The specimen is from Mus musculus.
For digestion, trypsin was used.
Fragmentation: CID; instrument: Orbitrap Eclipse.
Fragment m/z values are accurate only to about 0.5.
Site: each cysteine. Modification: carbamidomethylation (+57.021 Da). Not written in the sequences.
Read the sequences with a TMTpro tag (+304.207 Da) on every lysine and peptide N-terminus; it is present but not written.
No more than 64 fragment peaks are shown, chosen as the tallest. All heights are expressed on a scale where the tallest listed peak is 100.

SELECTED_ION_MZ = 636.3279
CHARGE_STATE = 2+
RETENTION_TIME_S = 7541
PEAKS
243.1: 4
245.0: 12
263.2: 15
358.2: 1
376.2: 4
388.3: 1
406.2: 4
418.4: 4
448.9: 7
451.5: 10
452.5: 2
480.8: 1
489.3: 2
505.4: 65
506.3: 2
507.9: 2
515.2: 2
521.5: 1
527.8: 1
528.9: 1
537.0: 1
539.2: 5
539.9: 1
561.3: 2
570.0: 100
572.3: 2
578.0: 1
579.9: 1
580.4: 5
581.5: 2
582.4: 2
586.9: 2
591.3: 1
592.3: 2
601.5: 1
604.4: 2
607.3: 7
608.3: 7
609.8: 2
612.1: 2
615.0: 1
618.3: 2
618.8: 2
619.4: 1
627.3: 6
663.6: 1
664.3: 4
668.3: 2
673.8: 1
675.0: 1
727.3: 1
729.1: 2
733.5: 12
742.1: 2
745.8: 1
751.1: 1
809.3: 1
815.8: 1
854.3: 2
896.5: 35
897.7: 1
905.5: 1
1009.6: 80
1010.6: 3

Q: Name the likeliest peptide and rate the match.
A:
- LWEYIED, 0.98

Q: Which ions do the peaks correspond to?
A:
y2+ +ED	263.2
y3+ +I	376.2
y4+ +Y	539.2
y5+ +E	668.3
y6+ +W	854.3
b1+ +L	418.4
b2+ +W	604.4
b3+ +E	733.5
b4+ +Y	896.5
b5+ +I	1009.6
y2-H2O+	245.0
prec-H2O++	627.3
b4+ M+1	897.7
b5+ M+1	1010.6